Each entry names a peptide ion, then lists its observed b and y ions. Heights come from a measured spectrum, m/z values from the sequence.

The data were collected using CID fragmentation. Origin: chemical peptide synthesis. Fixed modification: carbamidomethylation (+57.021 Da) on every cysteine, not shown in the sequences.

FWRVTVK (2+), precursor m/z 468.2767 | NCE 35
147.113 : 17.8 y1
246.181 : 9.6 y2
301.703 : 0.3 y5^2
334.155 : 6.3 b2
345.690 : 1.5 b5^2
347.229 : 4.0 y3
394.742 : 8.1 y6^2
395.224 : 8.1 b6^2
446.297 : 17.4 y4
490.256 : 7.8 b3
589.325 : 6.4 b4
602.398 : 20.9 y5
690.372 : 25.9 b5
788.478 : 6.6 y6
789.441 : 100.0 b6

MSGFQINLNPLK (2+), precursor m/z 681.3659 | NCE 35
219.080 : 4.7 b2
260.197 : 2.7 y2
276.101 : 7.8 b3
349.713 : 0.1 y6^2
357.250 : 49.1 y3
406.255 : 0.4 y7^2
423.170 : 10.1 b4
470.285 : 4.4 y8^2
471.293 : 53.1 y4
543.819 : 6.3 y9^2
551.228 : 19.8 b5
572.330 : 7.9 y10^2
584.377 : 22.4 y5
615.846 : 20.0 y11^2
664.312 : 36.7 b6
698.420 : 100.0 y6
778.355 : 7.8 b7
811.504 : 86.1 y7
891.439 : 22.4 b8
939.562 : 69.1 y8
1005.482 : 30.6 b9
1086.631 : 9.7 y9
1102.535 : 1.9 b10
1143.652 : 29.0 y10
1215.619 : 13.3 b11
1230.684 : 10.4 y11

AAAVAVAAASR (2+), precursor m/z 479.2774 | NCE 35
143.081 : 3.7 b2
175.119 : 13.0 y1
214.119 : 20.3 b3
238.135 : 2.0 y5^2
262.151 : 51.0 y2
313.187 : 48.0 b4
323.188 : 0.6 y7^2
333.188 : 53.9 y3
372.722 : 1.8 y8^2
384.224 : 74.2 b5
404.225 : 80.3 y4
408.240 : 11.3 y9^2
475.262 : 27.3 y5
483.293 : 1.3 b6
554.330 : 74.6 b7
574.331 : 65.0 y6
625.367 : 46.5 b8
645.368 : 100.0 y7
696.404 : 46.3 b9
744.436 : 14.5 y8
783.436 : 16.6 b10
815.473 : 12.1 y9
886.510 : 0.1 y10

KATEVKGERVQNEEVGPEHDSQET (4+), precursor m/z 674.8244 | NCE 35
200.139 : 0.1 b2
219.803 : 0.1 b6^3
238.810 : 0.1 b7^3
249.108 : 1.3 y2
265.153 : 0.1 b5^2
281.824 : 0.1 b8^3
301.187 : 0.2 b3
329.200 : 0.2 b6^2
333.858 : 0.1 b9^3
366.880 : 0.6 b10^3
377.167 : 0.4 y3
422.232 : 0.4 b8^2
423.167 : 0.6 y7^2
430.230 : 3.1 b4
464.199 : 1.2 y4
471.694 : 3.7 y8^2
490.595 : 2.6 b13^3
500.204 : 4.4 y9^2
500.283 : 4.4 b9^2
529.298 : 2.0 b5
533.609 : 18.3 b14^3
549.739 : 3.1 y10^2
549.817 : 3.1 b10^2
566.632 : 15.7 b15^3
579.226 : 1.4 y5
585.639 : 12.0 b16^3
614.260 : 2.3 y11^2
617.990 : 1.5 b17^3
657.393 : 10.7 b6
661.628 : 13.9 y17^3
680.635 : 0.1 y18^3
706.691 : 3.1 b19^3
714.414 : 0.3 b7
723.333 : 0.2 y19^3
735.389 : 3.9 b13^2
735.803 : 3.9 y13^2
745.033 : 6.5 b20^3
756.356 : 8.5 y20^3
774.044 : 12.2 b21^3
799.370 : 1.3 y21^3
799.832 : 22.2 y14^2
799.910 : 22.2 b14^2
816.730 : 100.0 b22^3
843.457 : 0.4 b8
845.327 : 1.5 y7
849.366 : 18.8 y15^2
849.444 : 18.8 b15^2
856.732 : 4.7 y23^3
877.955 : 9.9 b16^2
926.482 : 0.6 b17^2
927.417 : 0.4 y16^2
942.380 : 3.5 y8
991.003 : 2.3 b18^2
991.938 : 1.1 y17^2
999.401 : 5.0 y9
999.558 : 5.0 b9
1020.449 : 0.7 y18^2
1059.532 : 0.3 b19^2
1084.496 : 0.2 y19^2
1098.470 : 1.4 y10
1098.627 : 1.4 b10
1117.046 : 0.3 b20^2
1160.562 : 0.7 b21^2
1226.685 : 0.1 b11
1227.512 : 0.3 y11
1469.771 : 0.1 b13
1470.598 : 0.2 y13

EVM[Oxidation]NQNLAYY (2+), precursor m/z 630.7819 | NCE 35
182.081 : 9.7 y1
229.118 : 1.0 b2
345.145 : 62.3 y2
376.154 : 5.2 b3
416.182 : 20.5 y3
490.197 : 4.3 b4
529.266 : 12.4 y4
618.255 : 17.0 b5
643.309 : 13.9 y5
732.298 : 9.4 b6
771.367 : 3.3 y6
845.382 : 26.6 b7
885.410 : 1.7 y7
916.419 : 100.0 b8
1079.483 : 53.8 b9
1131.514 : 1.9 y9

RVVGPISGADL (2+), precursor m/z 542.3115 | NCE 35
247.129 : 28.1 y2
255.163 : 0.3 b5^2
256.177 : 6.5 b2
318.166 : 3.5 y3
355.221 : 28.4 b7^2
355.245 : 28.4 b3
375.187 : 15.3 y4
383.732 : 2.4 b8^2
412.267 : 6.1 b4
419.251 : 17.9 b9^2
462.219 : 56.1 y5
476.764 : 100.0 b10^2
509.319 : 2.3 b5
575.304 : 0.6 y6
622.404 : 73.2 b6
672.356 : 2.9 y7
709.436 : 22.6 b7
729.378 : 21.0 y8
766.457 : 7.2 b8
828.446 : 6.9 y9
837.494 : 51.0 b9
927.515 : 0.2 y10
952.521 : 16.4 b10

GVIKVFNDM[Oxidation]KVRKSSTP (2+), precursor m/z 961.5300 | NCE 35
270.181 : 2.1 b3
304.150 : 1.1 y3
391.182 : 1.6 y4
398.276 : 0.6 b4
437.245 : 2.7 b8^2
497.345 : 19.9 b5
519.277 : 4.3 y5
639.827 : 0.9 y11^2
644.413 : 6.3 b6
675.378 : 19.4 y6
702.395 : 1.9 b12^2
713.361 : 10.7 y12^2
758.456 : 2.9 b7
762.896 : 2.3 y13^2
766.443 : 19.2 b13^2
774.447 : 10.7 y7
809.958 : 10.3 b14^2
826.943 : 13.8 y14^2
853.475 : 14.4 b15^2
873.483 : 58.7 b8
883.485 : 6.2 y15^2
902.542 : 5.2 y8
903.998 : 100.0 b16^2
1020.518 : 1.1 b9
1049.577 : 33.3 y9
1148.613 : 11.1 b10
1164.604 : 10.4 y10
1247.682 : 8.1 b11
1278.647 : 15.1 y11
1403.783 : 7.7 b12
1425.715 : 17.4 y12
1524.784 : 10.9 y13

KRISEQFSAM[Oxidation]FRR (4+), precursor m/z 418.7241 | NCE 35
133.434 : 0.1 b3^3
143.105 : 0.2 b2^2
160.101 : 0.1 y3^3
166.114 : 0.2 y2^2
175.119 : 3.6 y1
205.459 : 0.1 b5^3
209.113 : 0.6 y4^3
232.792 : 0.7 y5^3
239.648 : 1.8 y3^2
243.163 : 0.8 b4^2
248.145 : 0.3 b6^3
261.803 : 1.4 y6^3
285.203 : 5.1 b2
297.168 : 0.7 b7^3
307.685 : 7.6 b5^2
310.825 : 6.2 y7^3
313.166 : 2.6 y4^2
326.179 : 2.8 b8^3
331.220 : 1.0 y2
348.684 : 15.0 y5^2
349.858 : 3.8 b9^3
353.512 : 3.2 y8^3
371.714 : 3.9 b6^2
392.200 : 50.5 y6^2
396.526 : 4.5 y9^3
398.869 : 43.9 b10^3
445.248 : 2.6 b7^2
463.231 : 2.1 y11^3
465.734 : 100.0 y7^2
478.288 : 0.3 y3
485.319 : 1.3 b4
488.764 : 2.0 b8^2
515.265 : 16.3 y12^3
524.283 : 3.2 b9^2
529.764 : 30.1 y8^2
594.285 : 3.5 y9^2
614.362 : 5.7 b5
625.324 : 0.2 y4
637.801 : 2.1 y10^2
671.335 : 0.1 b11^2
694.343 : 0.4 y11^2
696.361 : 0.1 y5
742.421 : 1.0 b6
783.393 : 0.1 y6
889.489 : 0.1 b7
930.461 : 0.1 y7
1047.558 : 0.1 b9